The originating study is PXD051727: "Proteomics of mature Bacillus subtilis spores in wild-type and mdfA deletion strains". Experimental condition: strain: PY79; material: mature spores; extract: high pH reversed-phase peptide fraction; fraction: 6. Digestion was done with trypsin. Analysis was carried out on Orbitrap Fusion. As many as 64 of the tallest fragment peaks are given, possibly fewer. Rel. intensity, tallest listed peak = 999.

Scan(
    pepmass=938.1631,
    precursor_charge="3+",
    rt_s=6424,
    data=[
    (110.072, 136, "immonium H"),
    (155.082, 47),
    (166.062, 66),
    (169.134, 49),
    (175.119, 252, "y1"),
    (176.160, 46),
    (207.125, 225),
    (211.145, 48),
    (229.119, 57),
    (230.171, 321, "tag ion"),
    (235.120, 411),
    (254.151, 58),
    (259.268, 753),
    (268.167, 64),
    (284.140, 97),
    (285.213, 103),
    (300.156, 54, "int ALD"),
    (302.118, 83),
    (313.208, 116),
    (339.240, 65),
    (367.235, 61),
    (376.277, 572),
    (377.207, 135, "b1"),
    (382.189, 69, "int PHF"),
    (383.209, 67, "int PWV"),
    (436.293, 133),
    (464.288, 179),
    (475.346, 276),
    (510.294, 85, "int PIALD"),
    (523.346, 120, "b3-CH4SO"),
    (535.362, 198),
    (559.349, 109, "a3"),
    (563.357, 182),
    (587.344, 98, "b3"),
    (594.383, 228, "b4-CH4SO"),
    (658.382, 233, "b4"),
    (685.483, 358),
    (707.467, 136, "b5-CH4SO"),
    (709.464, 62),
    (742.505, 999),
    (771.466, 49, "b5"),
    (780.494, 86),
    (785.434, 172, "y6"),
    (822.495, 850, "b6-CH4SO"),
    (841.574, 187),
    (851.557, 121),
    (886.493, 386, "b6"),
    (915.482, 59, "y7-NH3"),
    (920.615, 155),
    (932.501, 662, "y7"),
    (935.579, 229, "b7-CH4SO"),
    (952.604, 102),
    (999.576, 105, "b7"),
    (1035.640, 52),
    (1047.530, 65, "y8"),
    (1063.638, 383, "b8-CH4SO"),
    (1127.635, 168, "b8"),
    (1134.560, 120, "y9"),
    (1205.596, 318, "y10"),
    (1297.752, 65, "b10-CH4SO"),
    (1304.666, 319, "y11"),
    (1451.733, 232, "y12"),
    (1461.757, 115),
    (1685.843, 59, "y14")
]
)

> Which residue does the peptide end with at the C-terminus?
Arginine (R).

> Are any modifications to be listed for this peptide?
Yes. Modification(s): a TMT 6/10/11-plex tag on the N-terminus and oxidation on M1.

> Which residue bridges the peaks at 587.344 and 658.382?
For a gap of 71.038, the match is alanine (A), with residue mass 71.037.

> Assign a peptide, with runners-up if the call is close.
1. (tmt)-M(ox)PIALDLQPHFVASDFPWVIDR: very high

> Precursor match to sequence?
The expected m/z is 938.1613, making the error +1.9 ppm.